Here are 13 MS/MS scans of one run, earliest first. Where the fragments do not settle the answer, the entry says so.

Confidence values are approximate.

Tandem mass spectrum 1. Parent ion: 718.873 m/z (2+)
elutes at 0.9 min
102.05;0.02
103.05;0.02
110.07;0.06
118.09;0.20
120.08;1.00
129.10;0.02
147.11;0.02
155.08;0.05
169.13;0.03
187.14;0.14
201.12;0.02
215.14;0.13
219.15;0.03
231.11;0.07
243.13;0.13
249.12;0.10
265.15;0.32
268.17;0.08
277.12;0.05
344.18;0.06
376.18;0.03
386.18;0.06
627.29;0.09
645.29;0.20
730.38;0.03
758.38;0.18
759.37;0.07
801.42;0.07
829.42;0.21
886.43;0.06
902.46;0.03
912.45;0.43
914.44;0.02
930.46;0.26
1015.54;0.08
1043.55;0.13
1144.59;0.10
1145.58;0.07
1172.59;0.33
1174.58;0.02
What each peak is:
m/z 118.09: y1
m/z 265.15: y2
m/z 386.18: b3
m/z 645.29: b6
m/z 758.38: b7
m/z 829.42: b8
m/z 930.46: b9
m/z 1043.55: b10
m/z 1172.59: b11
m/z 376.18: y3-H2O
m/z 627.29: b6-H2O
m/z 912.45: b9-H2O
m/z 730.38: a7
m/z 801.42: a8
m/z 902.46: a9
m/z 1144.59: a11
m/z 187.14: int(TL-CO)
m/z 215.14: int(TL)
m/z 243.13: int(IE)
m/z 249.12: int(EF-CO)
m/z 277.12: int(EF)
m/z 344.18: int(TIE)
m/z 102.05: imm(E)
m/z 120.08: imm(F)
Possible peptides:
1. [Carbamidomethyl]-RGDASTLATIEFV (moderate)
2. RGD[Carbamidomethyl]ASTLATIEFV (very low)

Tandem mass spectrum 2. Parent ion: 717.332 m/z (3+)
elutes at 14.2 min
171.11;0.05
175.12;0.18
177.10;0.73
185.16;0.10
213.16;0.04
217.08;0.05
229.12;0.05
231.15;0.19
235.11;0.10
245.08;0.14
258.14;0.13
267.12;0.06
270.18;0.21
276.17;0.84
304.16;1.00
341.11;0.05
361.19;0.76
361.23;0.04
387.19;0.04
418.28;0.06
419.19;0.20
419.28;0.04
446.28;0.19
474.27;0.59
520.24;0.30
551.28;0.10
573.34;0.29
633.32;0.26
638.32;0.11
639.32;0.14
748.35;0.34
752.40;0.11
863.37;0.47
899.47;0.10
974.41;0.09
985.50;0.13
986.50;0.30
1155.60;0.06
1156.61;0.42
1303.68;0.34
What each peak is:
m/z 175.12: y1
m/z 419.19: y3
m/z 520.24: y4
m/z 633.32: y5
m/z 748.35: y6
m/z 863.37: y7
m/z 304.16: b2
m/z 361.19: b3
m/z 474.27: b4
m/z 573.34: b5
m/z 974.41: y8-NH3
m/z 177.10: a1
m/z 276.17: a2
m/z 446.28: a4
m/z 171.11: int(GL)
m/z 185.16: int(LV-CO)
m/z 213.16: int(LV)
m/z 217.08: int(TD)
m/z 229.12: int(ID)
m/z 245.08: int(DE)
m/z 270.18: int(VGL)
Possible peptides:
1. [Carbamidomethyl]-FVGLVIDEDNQDDLTDER (moderate)

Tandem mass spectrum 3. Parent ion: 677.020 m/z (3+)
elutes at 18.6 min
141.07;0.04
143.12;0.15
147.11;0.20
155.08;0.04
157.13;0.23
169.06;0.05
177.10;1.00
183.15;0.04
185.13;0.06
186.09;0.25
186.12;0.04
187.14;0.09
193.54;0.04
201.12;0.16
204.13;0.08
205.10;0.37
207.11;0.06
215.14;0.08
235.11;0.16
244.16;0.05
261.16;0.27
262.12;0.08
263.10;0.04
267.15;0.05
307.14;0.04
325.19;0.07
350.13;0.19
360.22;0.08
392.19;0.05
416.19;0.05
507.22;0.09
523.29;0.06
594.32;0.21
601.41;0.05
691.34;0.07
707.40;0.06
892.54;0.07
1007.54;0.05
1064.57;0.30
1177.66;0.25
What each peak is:
m/z 147.11: y1
m/z 204.13: y2
m/z 261.16: y3
m/z 360.22: y4
m/z 523.29: y5
m/z 594.32: y6
m/z 707.40: y7
m/z 1064.57: y10
m/z 1177.66: y11
m/z 205.10: b2
m/z 262.12: b3
m/z 186.12: y2-H2O
m/z 177.10: a2
m/z 157.13: int(IA-CO)
m/z 185.13: int(IA)
m/z 186.09: int(GQ)
m/z 207.11: int(AY-CO)
m/z 235.11: int(AY)
m/z 350.13: int(AYD)
Possible peptides:
1. GFGQAYDILGDK[Carbamidomethyl]IAYVGGK (moderate)
2. GFGQAYDILGD[Carbamidomethyl]KIAYVGGK (very low)

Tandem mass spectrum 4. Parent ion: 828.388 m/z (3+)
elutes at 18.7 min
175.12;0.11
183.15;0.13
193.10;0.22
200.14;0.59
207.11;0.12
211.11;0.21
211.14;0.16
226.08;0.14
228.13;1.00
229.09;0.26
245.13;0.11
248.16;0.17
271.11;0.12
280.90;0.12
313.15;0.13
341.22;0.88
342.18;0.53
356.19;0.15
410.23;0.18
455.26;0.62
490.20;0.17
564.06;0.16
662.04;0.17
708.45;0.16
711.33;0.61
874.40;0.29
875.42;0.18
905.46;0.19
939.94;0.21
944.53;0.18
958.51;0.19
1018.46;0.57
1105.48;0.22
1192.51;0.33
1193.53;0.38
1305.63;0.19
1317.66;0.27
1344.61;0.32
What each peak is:
m/z 248.16: y2
m/z 711.33: y6
m/z 874.40: y7
m/z 1018.46: y9
m/z 228.13: b2
m/z 342.18: b3
m/z 455.26: b4
m/z 211.11: b2-NH3
m/z 200.14: a2
m/z 229.09: int(NN)
m/z 341.22: int(NLI)
m/z 356.19: int(QNL)
m/z 490.20: int(FNNN)
Possible peptides:
1. VQNLIFNNNSFNGGSYSFNDTK with an M+3 precursor (low)
2. VQNLIFNNNSFN[Deamidated]GGSYSFNDTK with an M+2 precursor (very low)
3. VQNLIFNNN[Deamidated]SFNGGSYSFNDTK with an M+2 precursor (very low)
4. VQNLIFN[Deamidated]NNSFNGGSYSFNDTK with an M+2 precursor (very low)

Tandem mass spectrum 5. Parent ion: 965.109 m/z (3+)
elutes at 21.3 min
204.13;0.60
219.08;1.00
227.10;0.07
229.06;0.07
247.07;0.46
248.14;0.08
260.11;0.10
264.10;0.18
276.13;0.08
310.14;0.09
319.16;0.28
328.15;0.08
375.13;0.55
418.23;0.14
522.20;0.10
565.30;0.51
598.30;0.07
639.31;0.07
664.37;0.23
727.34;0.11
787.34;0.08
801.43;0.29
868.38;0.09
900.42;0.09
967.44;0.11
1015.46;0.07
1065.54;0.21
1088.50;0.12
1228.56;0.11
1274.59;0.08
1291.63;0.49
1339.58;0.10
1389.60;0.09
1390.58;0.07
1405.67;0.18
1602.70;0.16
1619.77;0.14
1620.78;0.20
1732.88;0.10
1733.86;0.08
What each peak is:
m/z 204.13: y2
m/z 319.16: y3
m/z 418.23: y4
m/z 565.30: y5
m/z 664.37: y6
m/z 801.43: y7
m/z 1065.54: y9
m/z 1291.63: y11
m/z 1405.67: y12
m/z 1619.77: y14
m/z 247.07: b2
m/z 375.13: b3
m/z 522.20: b4
m/z 229.06: b2-H2O
m/z 219.08: a2
m/z 227.10: int(PE)
m/z 248.14: int(QF-CO)
m/z 260.11: int(MQ)
m/z 276.13: int(QF)
m/z 328.15: int(PET)
m/z 727.34: int(PETYHV)
m/z 1620.78: y14 M+1
Possible peptides:
1. DMQFNDTTAHIDVNPETYHVFVDGK (moderate)

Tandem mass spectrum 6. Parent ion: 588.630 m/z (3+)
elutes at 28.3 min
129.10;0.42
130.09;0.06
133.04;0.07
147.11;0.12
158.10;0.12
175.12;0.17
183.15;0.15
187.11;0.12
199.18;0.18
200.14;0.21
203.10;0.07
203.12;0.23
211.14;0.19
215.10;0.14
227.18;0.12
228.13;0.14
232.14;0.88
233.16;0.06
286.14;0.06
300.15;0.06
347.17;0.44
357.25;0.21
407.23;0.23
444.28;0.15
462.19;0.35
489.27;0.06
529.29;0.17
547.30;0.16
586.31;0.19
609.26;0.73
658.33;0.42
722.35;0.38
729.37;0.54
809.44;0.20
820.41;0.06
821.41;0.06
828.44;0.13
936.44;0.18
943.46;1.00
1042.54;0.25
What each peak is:
m/z 175.12: y1
m/z 232.14: y2
m/z 347.17: y3
m/z 462.19: y4
m/z 609.26: y5
m/z 722.35: y6
m/z 821.41: y7
m/z 936.44: y8
m/z 529.29: b4
m/z 658.33: b5
m/z 729.37: b6
m/z 828.44: b7
m/z 943.46: b8
m/z 1042.54: b9
m/z 187.11: int(VD-CO)
m/z 215.10: int(VD)
m/z 286.14: int(AVD)
m/z 300.15: int(EAV)
Possible peptides:
1. RMLQEAVDVLFDN[Deamidated]GR (very high)
Calculated mass: 1762.8672 Da
Backbone bonds with an ion: 11 of 14
From protein: Bifunctional DNA-directed RNA polymerase subunit beta-beta' (rpoBC, O25806)
Location: 1686-1700

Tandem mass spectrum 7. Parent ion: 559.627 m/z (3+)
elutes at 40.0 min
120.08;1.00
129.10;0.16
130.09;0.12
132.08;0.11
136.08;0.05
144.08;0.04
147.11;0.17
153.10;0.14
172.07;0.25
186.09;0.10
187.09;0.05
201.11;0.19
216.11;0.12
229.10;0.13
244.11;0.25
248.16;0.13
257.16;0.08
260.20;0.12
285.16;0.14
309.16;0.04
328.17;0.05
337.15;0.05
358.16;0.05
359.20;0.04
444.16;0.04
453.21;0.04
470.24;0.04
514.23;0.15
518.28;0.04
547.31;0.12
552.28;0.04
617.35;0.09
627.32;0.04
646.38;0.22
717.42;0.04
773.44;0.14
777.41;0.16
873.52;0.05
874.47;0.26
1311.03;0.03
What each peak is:
m/z 147.11: y1
m/z 248.16: y2
m/z 547.31: y5
m/z 646.38: y6
m/z 777.41: y7
m/z 874.47: y8
m/z 172.07: b2
m/z 285.16: b3
m/z 470.24: b5
m/z 129.10: y1-H2O
m/z 130.09: y1-NH3
m/z 453.21: b5-NH3
m/z 552.28: b6-NH3
m/z 144.08: a2
m/z 257.16: a3
m/z 186.09: int(GQ)
m/z 201.11: int(PM-CO)
m/z 229.10: int(PM)
m/z 328.17: int(PMV)
m/z 514.23: int(PMVAD)
m/z 627.32: int(PMVADI)
m/z 120.08: imm(F)
Possible peptides:
1. [Carbamidomethyl]-GGIGQVSFPMVADITK (moderate)

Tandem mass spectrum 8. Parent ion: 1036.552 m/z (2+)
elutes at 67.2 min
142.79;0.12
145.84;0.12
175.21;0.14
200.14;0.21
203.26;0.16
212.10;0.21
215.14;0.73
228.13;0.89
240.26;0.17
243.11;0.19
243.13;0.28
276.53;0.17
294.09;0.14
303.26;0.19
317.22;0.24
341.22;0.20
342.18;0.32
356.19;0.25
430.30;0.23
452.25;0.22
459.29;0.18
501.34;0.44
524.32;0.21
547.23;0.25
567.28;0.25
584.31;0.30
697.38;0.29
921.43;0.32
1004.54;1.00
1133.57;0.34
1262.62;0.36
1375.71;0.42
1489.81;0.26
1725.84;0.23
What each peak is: no assignments
Possible peptides: no confident match

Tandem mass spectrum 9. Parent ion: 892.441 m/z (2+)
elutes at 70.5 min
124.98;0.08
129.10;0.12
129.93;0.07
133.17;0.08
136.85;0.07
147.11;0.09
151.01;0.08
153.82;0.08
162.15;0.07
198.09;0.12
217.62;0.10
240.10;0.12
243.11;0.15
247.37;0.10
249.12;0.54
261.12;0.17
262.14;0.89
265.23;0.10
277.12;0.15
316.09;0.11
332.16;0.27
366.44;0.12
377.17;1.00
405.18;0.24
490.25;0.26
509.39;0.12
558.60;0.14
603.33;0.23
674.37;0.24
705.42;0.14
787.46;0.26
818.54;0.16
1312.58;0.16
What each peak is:
m/z 147.11: y1
m/z 262.14: y2
m/z 377.17: y3
m/z 490.25: y4
m/z 603.33: y5
m/z 674.37: y6
m/z 787.46: y7
m/z 277.12: b2
m/z 405.18: b3
m/z 129.10: y1-H2O
m/z 249.12: a2
m/z 243.11: int(QN)
Possible peptides:
1. FEQNTETFLALLN[Deamidated]DK (very high)
Calculated mass: 1782.8676 Da
Backbone bonds with an ion: 9 of 14
From protein: Transporter substrate-binding domain-containing protein (F7218_05545, A0A0K9MTS5)
Location: 177-191

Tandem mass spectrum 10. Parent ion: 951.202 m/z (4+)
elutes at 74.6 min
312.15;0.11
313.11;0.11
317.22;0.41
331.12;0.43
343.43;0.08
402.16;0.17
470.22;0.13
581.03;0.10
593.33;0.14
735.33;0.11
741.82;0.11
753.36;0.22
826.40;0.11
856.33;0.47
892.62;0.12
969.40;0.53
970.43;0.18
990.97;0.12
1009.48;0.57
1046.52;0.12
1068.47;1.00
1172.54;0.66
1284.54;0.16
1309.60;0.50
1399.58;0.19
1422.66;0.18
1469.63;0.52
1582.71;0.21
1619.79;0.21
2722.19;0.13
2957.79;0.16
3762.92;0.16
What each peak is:
m/z 317.22: y3
m/z 593.33: y5
m/z 753.36: y6
m/z 1009.48: y9
m/z 1172.54: y10
m/z 1309.60: y11
m/z 1422.66: y12
m/z 1046.52: y19++
m/z 856.33: b8
m/z 969.40: b9
m/z 1068.47: b10
m/z 1284.54: b12
m/z 1469.63: b14
m/z 735.33: b14++
m/z 1582.71: b15
m/z 313.11: int(SEN-H2O)
m/z 331.12: int(SEN)
m/z 402.16: int(SENA)
Possible peptides:
1. N[Deamidated]GSWSHGELVSENALQISEGSPVLHYGQAC[Carbamidomethyl]FEGLK (high)
Calculated mass: 3800.7741 Da
Backbone bonds with an ion: 14 of 34
From protein: Branched-chain-amino-acid aminotransferase (ilvE, A0ABD7CEI6)
Location: 29-63

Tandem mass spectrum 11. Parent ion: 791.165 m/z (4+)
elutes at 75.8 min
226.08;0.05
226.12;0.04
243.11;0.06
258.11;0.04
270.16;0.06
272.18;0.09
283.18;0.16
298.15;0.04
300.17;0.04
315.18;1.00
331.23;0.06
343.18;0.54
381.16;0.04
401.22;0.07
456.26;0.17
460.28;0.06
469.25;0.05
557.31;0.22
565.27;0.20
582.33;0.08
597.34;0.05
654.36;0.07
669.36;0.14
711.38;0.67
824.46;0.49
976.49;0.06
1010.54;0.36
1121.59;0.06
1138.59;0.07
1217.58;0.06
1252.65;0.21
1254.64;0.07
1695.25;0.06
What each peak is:
m/z 331.23: y3
m/z 460.28: y4
m/z 597.34: y5
m/z 824.46: y8
m/z 1010.54: y9
m/z 1138.59: y10
m/z 1252.65: y11
m/z 343.18: b2
m/z 456.26: b3
m/z 557.31: b4
m/z 654.36: b5
m/z 711.38: b6
m/z 1254.64: b22++
m/z 1121.59: b10-NH3
m/z 315.18: a2
m/z 243.11: int(NQ)
m/z 258.11: int(EQ)
m/z 272.18: int(WL-CO)
m/z 283.18: int(PGK)
m/z 300.17: int(WL)
m/z 401.22: int(WLT)
m/z 582.33: int(PGKGEL)
Possible peptides:
1. [Carbamidomethyl]-VWLTPGKGELSINEQSLNQWLGGHEAIK (low)

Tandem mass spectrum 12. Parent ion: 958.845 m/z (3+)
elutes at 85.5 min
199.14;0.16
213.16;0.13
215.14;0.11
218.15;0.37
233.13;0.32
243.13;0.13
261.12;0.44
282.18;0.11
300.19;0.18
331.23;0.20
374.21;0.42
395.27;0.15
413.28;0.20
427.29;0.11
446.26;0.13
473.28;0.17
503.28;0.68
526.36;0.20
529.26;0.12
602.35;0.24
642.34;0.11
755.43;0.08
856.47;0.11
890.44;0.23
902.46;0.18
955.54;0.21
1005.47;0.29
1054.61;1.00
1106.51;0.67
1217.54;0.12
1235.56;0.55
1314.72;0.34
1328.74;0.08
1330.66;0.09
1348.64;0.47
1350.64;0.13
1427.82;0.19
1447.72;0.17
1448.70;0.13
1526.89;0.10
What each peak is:
m/z 218.15: y2
m/z 331.23: y3
m/z 446.26: y4
m/z 503.28: y5
m/z 602.35: y6
m/z 890.44: y8
m/z 1005.47: y9
m/z 1106.51: y10
m/z 1235.56: y11
m/z 1348.64: y12
m/z 1447.72: y13
m/z 199.14: b2
m/z 300.19: b3
m/z 413.28: b4
m/z 526.36: b5
m/z 955.54: b9
m/z 1054.61: b10
m/z 1314.72: b12
m/z 1427.82: b13
m/z 1526.89: b14
m/z 1217.54: y11-H2O
m/z 282.18: b3-H2O
m/z 395.27: b4-H2O
m/z 755.43: b14-NH3++
m/z 213.16: int(LV)
m/z 215.14: int(TL)
m/z 233.13: int(PY-CO)
m/z 243.13: int(LE)
m/z 261.12: int(PY)
m/z 374.21: int(PYL)
m/z 427.29: int(VTLI)
m/z 473.28: int(VPYL)
Possible peptides:
1. VVTLIGKDEVPYLVLETDC[Carbamidomethyl]QVGDIAK (moderate)

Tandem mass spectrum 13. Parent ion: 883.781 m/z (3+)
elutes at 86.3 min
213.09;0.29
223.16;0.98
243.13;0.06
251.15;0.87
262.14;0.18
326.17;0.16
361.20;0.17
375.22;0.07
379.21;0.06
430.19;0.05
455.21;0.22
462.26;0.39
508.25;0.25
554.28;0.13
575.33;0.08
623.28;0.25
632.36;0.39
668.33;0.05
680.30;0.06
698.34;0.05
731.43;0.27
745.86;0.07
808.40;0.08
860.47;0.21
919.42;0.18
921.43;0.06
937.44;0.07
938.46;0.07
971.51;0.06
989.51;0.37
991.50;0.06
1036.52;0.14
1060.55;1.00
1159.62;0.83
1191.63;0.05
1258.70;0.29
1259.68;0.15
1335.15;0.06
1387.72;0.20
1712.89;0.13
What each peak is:
m/z 262.14: y2
m/z 375.22: y3
m/z 462.26: y4
m/z 575.33: y5
m/z 632.36: y6
m/z 731.43: y7
m/z 860.47: y8
m/z 989.51: y9
m/z 1060.55: y10
m/z 1159.62: y11
m/z 1258.70: y12
m/z 1387.72: y13
m/z 1712.89: y16
m/z 251.15: b2
m/z 379.21: b3
m/z 508.25: b4
m/z 623.28: b5
m/z 680.30: b6
m/z 808.40: b7
m/z 937.44: b8
m/z 745.86: b13++
m/z 971.51: y9-H2O
m/z 361.20: b3-H2O
m/z 919.42: b8-H2O
m/z 223.16: a2
m/z 213.09: int(PD)
m/z 243.13: int(LE)
m/z 326.17: int(PDL)
m/z 430.19: int(EN[Deamidated]GK)
m/z 455.21: int(EPDL)
m/z 554.28: int(PDLEV)
Possible peptides:
1. HIQEN[Deamidated]GKEPDLEVVAEEVGLSLDK (very high)
Calculated mass: 2648.3181 Da
Backbone bonds with an ion: 19 of 23
From protein: RNA polymerase sigma factor RpoD (rpoD, P55993)
Location: 527-550

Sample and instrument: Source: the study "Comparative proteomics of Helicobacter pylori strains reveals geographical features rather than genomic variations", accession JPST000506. Digestion protease: trypsin.